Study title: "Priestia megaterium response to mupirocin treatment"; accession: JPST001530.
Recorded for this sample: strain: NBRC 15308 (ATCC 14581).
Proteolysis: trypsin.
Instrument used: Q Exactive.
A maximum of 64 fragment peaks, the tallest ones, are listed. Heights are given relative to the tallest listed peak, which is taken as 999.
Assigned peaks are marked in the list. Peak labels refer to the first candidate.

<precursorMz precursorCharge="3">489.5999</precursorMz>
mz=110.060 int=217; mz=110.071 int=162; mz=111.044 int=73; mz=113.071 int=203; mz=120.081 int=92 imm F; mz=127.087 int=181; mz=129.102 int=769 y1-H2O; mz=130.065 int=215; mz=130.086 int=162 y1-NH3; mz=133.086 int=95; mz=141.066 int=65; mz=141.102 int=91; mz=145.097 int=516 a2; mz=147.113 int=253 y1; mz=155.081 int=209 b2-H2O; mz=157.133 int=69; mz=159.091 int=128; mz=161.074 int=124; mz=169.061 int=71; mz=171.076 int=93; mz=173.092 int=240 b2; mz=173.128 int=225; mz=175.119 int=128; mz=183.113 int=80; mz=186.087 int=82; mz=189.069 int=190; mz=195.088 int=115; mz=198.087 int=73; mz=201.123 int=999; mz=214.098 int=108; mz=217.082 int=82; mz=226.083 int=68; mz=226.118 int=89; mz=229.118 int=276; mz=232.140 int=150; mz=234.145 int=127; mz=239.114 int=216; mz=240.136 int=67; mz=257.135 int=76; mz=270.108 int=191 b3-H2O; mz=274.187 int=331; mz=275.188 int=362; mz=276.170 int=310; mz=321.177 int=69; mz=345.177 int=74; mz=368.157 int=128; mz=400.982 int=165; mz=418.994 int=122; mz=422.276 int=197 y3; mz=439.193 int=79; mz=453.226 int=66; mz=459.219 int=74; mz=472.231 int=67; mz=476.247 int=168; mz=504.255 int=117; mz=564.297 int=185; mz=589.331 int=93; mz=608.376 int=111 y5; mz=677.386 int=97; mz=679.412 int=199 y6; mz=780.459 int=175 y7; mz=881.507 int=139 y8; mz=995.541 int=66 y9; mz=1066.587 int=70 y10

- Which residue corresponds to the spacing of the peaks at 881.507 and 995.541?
  Gap of 114.034 observed, consistent with residue mass 114.043 for asparagine (N).

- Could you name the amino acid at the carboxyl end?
  K = lysine.

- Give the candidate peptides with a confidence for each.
  1) ATDIANTTASVFKK - 99%

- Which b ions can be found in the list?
  b2.

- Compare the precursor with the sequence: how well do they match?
  Against the calculated m/z of 489.5998, the error is +0.1 ppm.

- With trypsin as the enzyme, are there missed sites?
  The sequence shows 1: after K13.

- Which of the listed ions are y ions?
  y1, y3, y5, y6, y7, y8, y9 and y10.